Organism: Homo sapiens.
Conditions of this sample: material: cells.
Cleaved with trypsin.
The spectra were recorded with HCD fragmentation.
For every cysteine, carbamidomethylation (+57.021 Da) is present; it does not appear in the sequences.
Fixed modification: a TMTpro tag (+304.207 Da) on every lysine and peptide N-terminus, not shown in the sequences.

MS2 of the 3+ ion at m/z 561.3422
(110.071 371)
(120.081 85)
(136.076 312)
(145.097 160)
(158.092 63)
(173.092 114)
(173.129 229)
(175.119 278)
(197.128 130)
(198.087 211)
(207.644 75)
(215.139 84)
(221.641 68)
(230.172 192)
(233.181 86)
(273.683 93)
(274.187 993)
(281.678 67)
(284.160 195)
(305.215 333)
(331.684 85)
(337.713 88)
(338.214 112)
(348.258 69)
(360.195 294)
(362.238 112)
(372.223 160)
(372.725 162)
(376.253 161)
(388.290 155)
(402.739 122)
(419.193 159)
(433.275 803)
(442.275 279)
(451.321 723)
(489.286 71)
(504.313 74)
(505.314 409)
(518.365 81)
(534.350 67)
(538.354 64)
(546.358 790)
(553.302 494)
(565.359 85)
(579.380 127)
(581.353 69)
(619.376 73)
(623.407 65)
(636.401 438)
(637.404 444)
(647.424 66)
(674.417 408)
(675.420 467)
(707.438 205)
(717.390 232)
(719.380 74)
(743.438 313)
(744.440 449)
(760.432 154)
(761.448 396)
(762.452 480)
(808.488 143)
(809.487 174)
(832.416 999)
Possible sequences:
1. GALQSITAGQK, 99%
Molecular formula: C61[13C]14H130N16[15N]4O22 | Backbone bonds with an ion: 10 of 10 | Protein's organism: Homo sapiens
Interpreted peaks: y2-NH3(2+) (281.678); intact tag (305.215); b1 (362.238); b2 (433.275); y1 (451.321); a3 (518.365); b3 (546.358); y2 (579.380); y3-NH3 (619.376); y3 (636.401); b4 (674.417); y4 (707.438); b5-H2O (743.438); b5 (761.448); y5 (808.488)